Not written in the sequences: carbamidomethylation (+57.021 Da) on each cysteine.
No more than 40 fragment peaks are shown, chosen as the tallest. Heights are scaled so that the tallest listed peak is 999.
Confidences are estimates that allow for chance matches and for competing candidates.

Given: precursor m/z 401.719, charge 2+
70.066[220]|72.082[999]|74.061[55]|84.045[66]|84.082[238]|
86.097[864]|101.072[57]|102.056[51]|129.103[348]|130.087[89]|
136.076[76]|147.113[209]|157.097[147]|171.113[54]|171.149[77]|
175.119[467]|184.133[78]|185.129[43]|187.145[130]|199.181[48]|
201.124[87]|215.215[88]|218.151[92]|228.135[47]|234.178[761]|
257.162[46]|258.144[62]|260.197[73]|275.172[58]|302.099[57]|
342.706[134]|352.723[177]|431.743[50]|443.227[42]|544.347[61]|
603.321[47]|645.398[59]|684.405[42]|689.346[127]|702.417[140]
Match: IGEDIQK
Assignment confidence: good, 90%
Other possibilities: n/a
Molecular formula: C34H59N9O13; Explained intensity: 35%; Bonds covered: 4 of 6; Protein match: 60S ribosomal protein L12 (Esi_0194_0014, D7FPM0); Position in protein: 42-48; Organism: Ectocarpus siliculosus; Measured neutral mass: 801.423 Da; Stretches of unproven order: E3-I5
Peak annotations: immonium L/I at 86.10, y1-H2O at 129.10, immonium K-NH3 at 84.08, y1 at 147.11, y6 at 689.35, y1-NH3 at 130.09, immonium E-H2O at 84.05, y2-NH3 at 258.14, y2 at 275.17, int. GED at 302.10, immonium Q at 101.07, b2 at 171.11, immonium E at 102.06, y2-H2O at 257.16

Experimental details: Sample origin: Ectocarpus siliculosus. Proteins were subjected to digestion with trypsin. Acquired on Q Exactive HF-X with HCD.